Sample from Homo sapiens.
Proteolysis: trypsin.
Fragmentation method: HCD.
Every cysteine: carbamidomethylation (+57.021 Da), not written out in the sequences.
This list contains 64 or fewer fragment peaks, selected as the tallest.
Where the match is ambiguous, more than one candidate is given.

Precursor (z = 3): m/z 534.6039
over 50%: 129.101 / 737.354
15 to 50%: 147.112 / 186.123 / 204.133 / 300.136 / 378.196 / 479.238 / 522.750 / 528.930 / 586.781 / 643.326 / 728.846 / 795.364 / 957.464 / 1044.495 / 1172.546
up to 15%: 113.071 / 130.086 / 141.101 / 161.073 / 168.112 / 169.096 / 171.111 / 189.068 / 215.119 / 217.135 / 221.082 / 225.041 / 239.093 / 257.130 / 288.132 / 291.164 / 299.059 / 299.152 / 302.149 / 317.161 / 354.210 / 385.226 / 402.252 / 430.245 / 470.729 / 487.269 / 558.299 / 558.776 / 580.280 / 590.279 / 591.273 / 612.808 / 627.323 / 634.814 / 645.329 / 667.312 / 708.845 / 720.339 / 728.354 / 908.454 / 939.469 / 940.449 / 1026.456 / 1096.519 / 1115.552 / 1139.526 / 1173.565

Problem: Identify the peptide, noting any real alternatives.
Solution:
1) KGMLGASPNRPDSSGK | 99%

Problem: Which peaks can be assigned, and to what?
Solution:
129.101: y1-H2O
737.354: y15(2+)
378.196: y4
586.781: y12(2+)
957.464: y9
643.326: y13(2+)
528.930: precursor-NH3(3+)
479.238: y9(2+)
522.750: y10(2+)
1172.546: y12
728.846: y15-NH3(2+)
204.133: y2
1044.495: y10
300.136: b3-NH3
147.112: y1
186.123: b2
130.086: y1-NH3
708.845: y14(2+)
612.808: b12(2+)
169.096: b2-NH3
590.279: y6
189.068: int(GM)
299.152: b3-H2O
558.299: b6
430.245: b4
291.164: y3
728.354: b15(2+)
580.280: int(PNRPD)
940.449: y9-NH3
645.329: b7
171.111: int(LG)
470.729: y9-NH3(2+)
634.814: y13-NH3(2+)
317.161: b3
168.112: b2-H2O
667.312: int(PNRPDS)
627.323: b7-H2O
939.469: y9-H2O
161.073: int(GM-CO)
487.269: b5
302.149: int(GML)
1115.552: y11
402.252: a4

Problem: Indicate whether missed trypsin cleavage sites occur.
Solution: Number missed: 1, directly after K1.